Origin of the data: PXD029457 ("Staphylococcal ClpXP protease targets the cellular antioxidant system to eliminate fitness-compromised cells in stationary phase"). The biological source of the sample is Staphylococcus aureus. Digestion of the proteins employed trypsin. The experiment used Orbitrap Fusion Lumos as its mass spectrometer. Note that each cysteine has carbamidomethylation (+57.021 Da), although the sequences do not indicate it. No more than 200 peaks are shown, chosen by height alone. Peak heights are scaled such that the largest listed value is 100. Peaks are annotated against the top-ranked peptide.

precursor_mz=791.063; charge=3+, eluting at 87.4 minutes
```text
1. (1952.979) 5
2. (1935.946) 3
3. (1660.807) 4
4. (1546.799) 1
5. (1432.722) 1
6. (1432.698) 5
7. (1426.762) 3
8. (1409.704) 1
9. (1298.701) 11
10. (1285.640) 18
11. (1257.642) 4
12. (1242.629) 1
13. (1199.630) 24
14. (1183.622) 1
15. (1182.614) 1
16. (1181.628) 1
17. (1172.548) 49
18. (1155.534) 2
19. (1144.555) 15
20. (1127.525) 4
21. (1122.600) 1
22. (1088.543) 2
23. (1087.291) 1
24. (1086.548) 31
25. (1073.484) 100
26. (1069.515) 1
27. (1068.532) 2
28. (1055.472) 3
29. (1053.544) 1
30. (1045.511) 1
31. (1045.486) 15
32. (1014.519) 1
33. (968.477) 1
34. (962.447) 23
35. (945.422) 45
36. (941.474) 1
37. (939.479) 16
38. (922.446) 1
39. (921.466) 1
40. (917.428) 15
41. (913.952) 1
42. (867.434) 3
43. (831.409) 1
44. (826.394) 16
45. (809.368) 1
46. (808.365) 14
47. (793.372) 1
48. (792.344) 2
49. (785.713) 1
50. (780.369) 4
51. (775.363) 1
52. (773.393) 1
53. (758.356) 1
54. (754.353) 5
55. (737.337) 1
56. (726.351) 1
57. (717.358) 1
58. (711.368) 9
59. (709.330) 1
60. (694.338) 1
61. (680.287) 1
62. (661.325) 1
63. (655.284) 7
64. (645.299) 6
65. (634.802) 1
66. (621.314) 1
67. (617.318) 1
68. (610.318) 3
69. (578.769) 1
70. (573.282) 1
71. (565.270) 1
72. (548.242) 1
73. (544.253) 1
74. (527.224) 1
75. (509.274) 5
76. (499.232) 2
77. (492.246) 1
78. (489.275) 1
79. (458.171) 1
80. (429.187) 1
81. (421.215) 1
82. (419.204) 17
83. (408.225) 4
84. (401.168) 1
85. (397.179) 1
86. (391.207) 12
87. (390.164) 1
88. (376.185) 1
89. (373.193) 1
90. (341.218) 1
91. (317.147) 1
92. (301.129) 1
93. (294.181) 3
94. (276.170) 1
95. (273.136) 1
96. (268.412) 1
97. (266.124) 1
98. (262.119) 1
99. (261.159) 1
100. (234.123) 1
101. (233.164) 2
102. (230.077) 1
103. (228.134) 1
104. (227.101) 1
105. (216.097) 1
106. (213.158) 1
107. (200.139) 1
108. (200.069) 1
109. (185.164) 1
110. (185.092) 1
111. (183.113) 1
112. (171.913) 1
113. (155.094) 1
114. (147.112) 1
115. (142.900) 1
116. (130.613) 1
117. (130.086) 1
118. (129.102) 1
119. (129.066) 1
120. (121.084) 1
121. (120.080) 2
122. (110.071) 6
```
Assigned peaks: [(110.071, "imm. H"), (120.080, "imm. F"), (121.084, "imm. F 13C"), (129.102, "y1-H2O"), (130.086, "y1-NH3"), (147.112, "y1"), (185.164, "VI-CO internal"), (200.139, "QV-CO internal"), (213.158, "VI internal"), (216.097, "TN internal"), (227.101, "PE internal"), (228.134, "QV internal"), (233.164, "IF-CO internal"), (234.123, "NF-CO internal"), (261.159, "IF internal"), (262.119, "NF internal"), (266.124, "HQ internal"), (273.136, "YH-CO internal"), (276.170, "y2-H2O"), (294.181, "y2"), (301.129, "YH internal"), (317.147, "TTN internal"), (341.218, "QVI internal"), (376.185, "FLD internal"), (390.164, "PEY internal"), (391.207, "a4"), (408.225, "y3"), (419.204, "b4"), (429.187, "YHQ internal"), (492.246, "y4-NH3"), (499.232, "b5-NH3"), (509.274, "y4"), (527.224, "HPEY internal"), (610.318, "y5"), (634.802, "b11-NH3(2+)"), (645.299, "b6"), (655.284, "PEYHQ internal"), (694.338, "y6-NH3"), (711.368, "y6"), (754.353, "PEYHQV internal"), (773.393, "b13(2+)"), (780.369, "a7"), (808.365, "b7"), (809.368, "b7 13C"), (826.394, "y7"), (917.428, "a8"), (921.466, "y8-H2O"), (922.446, "y8-NH3"), (939.479, "y8"), (945.422, "b8"), (968.477, "y16-NH3(2+)"), (1045.486, "a9"), (1055.472, "b9-H2O"), (1068.532, "y9-H2O"), (1069.515, "y9-NH3"), (1073.484, "b9"), (1086.548, "y9"), (1144.555, "a10"), (1172.548, "b10"), (1181.628, "y10-H2O"), (1182.614, "y10-NH3"), (1183.622, "y10-NH3 13C"), (1199.630, "y10"), (1257.642, "a11"), (1285.640, "b11"), (1298.701, "y11"), (1426.762, "y12"), (1432.698, "b12"), (1546.799, "y13-NH3"), (1660.807, "b14"), (1935.946, "y16-NH3"), (1952.979, "y16")]
Leading candidate: [-17.0265]-QGIHPEYHQVIFLDTTTNFK
ID confidence: almost certain, 99%
Matched intensity: 89%; Source protein: Large ribosomal subunit protein bL31B (rpmE2, P66195); Protein positions: 3-22; Measured neutral mass: 2370.167 Da; Stretches of unproven order: Q1-H4, P5-E6